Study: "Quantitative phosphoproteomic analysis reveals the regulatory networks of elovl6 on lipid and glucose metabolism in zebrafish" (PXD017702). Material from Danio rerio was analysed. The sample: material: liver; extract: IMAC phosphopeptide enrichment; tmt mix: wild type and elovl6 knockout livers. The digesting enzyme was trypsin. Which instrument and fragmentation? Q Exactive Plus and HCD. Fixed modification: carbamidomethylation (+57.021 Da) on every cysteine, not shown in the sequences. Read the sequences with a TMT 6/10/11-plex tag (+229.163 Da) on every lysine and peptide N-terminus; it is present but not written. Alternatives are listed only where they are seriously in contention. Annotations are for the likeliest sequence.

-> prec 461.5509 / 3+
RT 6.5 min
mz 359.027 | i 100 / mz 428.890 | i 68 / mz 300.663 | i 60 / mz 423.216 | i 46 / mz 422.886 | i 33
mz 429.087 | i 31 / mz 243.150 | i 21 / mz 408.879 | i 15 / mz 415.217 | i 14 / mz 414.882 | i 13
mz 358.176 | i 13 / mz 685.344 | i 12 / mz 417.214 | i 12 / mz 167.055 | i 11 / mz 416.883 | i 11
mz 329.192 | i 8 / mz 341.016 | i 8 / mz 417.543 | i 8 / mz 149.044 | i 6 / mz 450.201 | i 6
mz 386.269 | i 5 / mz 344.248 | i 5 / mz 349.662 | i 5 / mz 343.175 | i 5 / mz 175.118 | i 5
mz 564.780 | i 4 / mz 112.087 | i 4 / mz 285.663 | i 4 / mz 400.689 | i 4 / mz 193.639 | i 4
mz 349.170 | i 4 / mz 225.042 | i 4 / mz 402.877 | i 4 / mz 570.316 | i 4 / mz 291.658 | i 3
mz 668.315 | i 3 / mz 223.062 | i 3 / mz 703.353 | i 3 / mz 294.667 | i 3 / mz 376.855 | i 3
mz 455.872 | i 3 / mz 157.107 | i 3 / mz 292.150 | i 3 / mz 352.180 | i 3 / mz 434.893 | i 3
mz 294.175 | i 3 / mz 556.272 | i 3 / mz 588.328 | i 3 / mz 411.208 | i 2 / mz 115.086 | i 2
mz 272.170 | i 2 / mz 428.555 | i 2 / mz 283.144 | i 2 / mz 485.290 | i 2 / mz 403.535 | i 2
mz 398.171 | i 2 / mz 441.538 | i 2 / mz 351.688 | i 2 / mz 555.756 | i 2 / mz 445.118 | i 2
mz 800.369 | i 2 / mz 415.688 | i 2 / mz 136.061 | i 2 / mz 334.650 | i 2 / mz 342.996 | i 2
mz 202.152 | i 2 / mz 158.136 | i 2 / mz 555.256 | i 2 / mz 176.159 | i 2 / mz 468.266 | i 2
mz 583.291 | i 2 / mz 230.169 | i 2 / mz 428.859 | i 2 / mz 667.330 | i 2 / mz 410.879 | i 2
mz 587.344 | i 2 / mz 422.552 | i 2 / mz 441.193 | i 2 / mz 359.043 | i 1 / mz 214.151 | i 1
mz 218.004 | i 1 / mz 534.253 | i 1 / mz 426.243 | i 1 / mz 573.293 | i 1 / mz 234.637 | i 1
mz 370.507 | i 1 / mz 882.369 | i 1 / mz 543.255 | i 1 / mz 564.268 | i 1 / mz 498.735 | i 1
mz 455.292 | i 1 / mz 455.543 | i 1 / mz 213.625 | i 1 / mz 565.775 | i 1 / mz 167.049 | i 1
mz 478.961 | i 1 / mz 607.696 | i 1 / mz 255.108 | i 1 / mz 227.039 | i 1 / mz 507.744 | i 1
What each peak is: 175.118 y1 | 272.170 y2 | 329.192 y3 | 485.290 y4 | 243.150 y4++ | 300.663 y5++ | 358.176 y6++ | 415.688 y7++ | 386.269 b1 | 193.639 b1++ | 334.650 b3++ | 157.107 y1-H2O | 468.266 y4-NH3 | 234.637 y4-NH3++ | 583.291 y5-NH3 | 291.658 y5-H2O++ | 292.150 y5-NH3++ | 349.170 y6-H2O++ | 349.662 y6-NH3++ | 450.201 y8-H3PO4++ | 455.292 b2-H3PO4 | 570.316 b3-H3PO4 | 285.663 b3-H3PO4++ | 685.344 b4-H3PO4 | 343.175 b4-H3PO4++ | 800.369 b5-H3PO4 | 400.689 b5-H3PO4++ | 428.890 prec-H3PO4+++ | 455.543 prec-H2O+++ | 455.872 prec-NH3+++ | 112.087 Imm-R-NH3 | 230.169 intact tag
ID: RS(ph)DDDRGPR (confident, 99%)
Explained intensity: 39%
Backbone bonds with an ion: 8 of 8
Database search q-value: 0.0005
Measured neutral mass: 1381.631 Da
Order not fixed by the main ion series: none